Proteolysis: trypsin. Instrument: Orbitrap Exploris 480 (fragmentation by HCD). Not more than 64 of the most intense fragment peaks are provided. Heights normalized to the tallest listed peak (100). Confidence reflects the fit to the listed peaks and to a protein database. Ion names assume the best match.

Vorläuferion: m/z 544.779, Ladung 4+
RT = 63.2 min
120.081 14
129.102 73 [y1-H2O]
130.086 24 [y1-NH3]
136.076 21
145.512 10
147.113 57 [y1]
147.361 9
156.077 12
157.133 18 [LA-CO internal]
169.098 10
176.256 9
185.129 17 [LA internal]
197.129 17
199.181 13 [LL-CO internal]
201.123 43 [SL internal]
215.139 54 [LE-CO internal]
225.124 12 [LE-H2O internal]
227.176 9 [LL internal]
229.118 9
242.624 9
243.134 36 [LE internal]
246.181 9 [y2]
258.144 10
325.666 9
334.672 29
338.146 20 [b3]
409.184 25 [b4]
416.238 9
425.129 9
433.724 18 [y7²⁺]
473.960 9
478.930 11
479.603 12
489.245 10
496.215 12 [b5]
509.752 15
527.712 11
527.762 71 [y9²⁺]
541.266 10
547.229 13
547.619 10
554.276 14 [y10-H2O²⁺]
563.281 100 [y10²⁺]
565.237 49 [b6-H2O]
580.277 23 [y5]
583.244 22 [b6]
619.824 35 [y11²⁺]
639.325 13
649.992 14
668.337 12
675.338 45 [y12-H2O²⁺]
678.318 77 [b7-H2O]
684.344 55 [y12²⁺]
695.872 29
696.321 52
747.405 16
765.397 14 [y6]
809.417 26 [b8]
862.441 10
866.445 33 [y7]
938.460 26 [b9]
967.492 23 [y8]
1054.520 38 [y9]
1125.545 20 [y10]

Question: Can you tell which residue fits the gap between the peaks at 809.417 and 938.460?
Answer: The step is 129.043; glutamate (E) has residue mass 129.043 and matches it.

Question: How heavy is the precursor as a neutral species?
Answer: Take the m/z, subtract 1.00728, multiply what remains by 4, and you get 2175.087 Da.

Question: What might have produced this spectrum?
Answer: AEHASSLLELASTTK(+57.02)C(+57.02)SSVK
Reliability: fairly confident

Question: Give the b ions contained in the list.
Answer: b3, b4, b5, b6, b8 and b9.

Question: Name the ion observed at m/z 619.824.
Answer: m/z 619.824 is identified as y11²⁺, representing the last 11 residues (LASTTKCSSVK), charge 2+.

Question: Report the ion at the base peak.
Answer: That peak, m/z 563.281, is y10²⁺: the last 10 residues (ASTTKCSSVK), charge 2+.

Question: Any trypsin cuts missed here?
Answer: It has none.